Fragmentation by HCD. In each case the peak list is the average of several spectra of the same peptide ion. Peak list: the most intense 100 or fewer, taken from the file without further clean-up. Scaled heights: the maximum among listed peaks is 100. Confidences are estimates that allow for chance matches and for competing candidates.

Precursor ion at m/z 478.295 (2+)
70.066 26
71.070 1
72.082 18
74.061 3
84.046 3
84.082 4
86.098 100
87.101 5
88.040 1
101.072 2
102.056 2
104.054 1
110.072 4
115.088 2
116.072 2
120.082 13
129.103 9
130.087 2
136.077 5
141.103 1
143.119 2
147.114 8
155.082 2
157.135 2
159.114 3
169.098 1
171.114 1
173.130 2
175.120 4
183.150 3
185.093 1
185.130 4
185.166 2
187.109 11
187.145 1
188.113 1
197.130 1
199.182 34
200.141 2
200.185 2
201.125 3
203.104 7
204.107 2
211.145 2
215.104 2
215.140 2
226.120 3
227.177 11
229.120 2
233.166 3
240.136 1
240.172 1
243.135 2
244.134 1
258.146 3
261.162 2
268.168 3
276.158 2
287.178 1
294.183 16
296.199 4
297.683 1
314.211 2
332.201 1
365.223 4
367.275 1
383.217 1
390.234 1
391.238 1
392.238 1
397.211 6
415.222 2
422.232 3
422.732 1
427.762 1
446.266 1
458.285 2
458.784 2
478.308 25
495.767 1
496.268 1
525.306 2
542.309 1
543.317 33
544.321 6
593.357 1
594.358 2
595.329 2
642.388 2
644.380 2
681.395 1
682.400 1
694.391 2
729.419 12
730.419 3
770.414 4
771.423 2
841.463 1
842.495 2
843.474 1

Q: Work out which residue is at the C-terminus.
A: That is lysine (K).

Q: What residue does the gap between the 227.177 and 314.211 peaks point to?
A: Measured gap 87.034 versus residue mass 87.032: a match to serine (S).

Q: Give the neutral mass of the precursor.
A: The expression (m/z − 1.00728) × 2 evaluates to 954.575 Da.

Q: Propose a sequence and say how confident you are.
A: {"LLSVPGIEK": "almost certain"}

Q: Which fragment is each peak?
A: 70.07 (immonium P), 71.07 (immonium P iso1), 72.08 (immonium V), 84.05 (immonium E-H2O), 84.08 (immonium K-NH3), 86.10 (immonium L/I), 87.10 (immonium L/I iso1), 102.06 (immonium E), 129.10 (y1-H2O), 130.09 (y1-NH3), 143.12 (GI-CO internal), 147.11 (y1), 155.08 (PG internal), 159.11 (SV-CO internal), 169.10 (SV-H2O internal), 171.11 (GI internal), 173.13 (LS-CO internal), 187.11 (SV internal), 188.11 (SV internal iso1), 197.13 (VP internal), 199.18 (a2), 200.19 (a2 iso1), 201.13 (LS internal), 215.14 (IE-CO internal), 227.18 (b2), 243.14 (IE internal), 258.15 (y2-H2O), 268.17 (PGI internal), 276.16 (y2), 296.20 (b3-H2O), 314.21 (b3), 397.21 (PGIE internal), 446.27 (y4), 525.31 (y5-H2O), 543.32 (y5), 544.32 (y5 iso1), 642.39 (y6), 729.42 (y7), 730.42 (y7 iso1)

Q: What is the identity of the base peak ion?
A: m/z 86.098 is immonium L/I: the immonium ion of leucine or isoleucine.

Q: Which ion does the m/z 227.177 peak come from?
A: Ion: b2. m/z: 227.177. Corresponds to the first 2 residues (LL), charge 1+.

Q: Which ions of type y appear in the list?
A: y1, y2, y4, y5, y6 and y7.

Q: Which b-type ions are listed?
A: b2 and b3.